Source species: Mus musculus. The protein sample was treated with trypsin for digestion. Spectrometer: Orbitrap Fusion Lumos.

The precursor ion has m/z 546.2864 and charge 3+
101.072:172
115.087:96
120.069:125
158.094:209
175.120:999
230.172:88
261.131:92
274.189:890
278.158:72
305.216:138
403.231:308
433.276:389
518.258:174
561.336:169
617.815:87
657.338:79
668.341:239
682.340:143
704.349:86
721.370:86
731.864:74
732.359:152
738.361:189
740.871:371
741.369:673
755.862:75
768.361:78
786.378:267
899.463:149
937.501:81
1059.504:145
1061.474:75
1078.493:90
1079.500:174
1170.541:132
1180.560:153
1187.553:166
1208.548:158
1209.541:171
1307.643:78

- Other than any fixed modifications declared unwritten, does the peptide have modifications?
  Yes. Reportable: a TMTpro tag on the N-terminus and carbamidomethylation on C3.

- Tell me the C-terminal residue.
  Arginine (R).

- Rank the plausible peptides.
  1. (+304.21)-QQC(+57.02)IERDEVR	99%

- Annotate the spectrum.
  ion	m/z
Q immonium	101.072
y1-17	158.094
y1	175.120
y2	274.189
cleaved tag	305.216
y3	403.231
b1	433.276
y4	518.258
b2	561.336
b7(2+)	617.815
y5-17	657.338
b8(2+)	682.340
b3-17	704.349
b3	721.370
b9(2+)	731.864
y6-17	786.378
y7-17	899.463
y8-17	1059.504
y9-17	1187.553

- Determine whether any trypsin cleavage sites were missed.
  The enzyme failed to cut after R6, giving a count of 1.

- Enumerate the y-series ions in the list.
  y1, y2, y3 and y4.

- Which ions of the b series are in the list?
  b1, b2, b3, b7, b8 and b9.

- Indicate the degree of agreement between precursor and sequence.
  Theory gives m/z 546.2847; the error is then +3.1 ppm.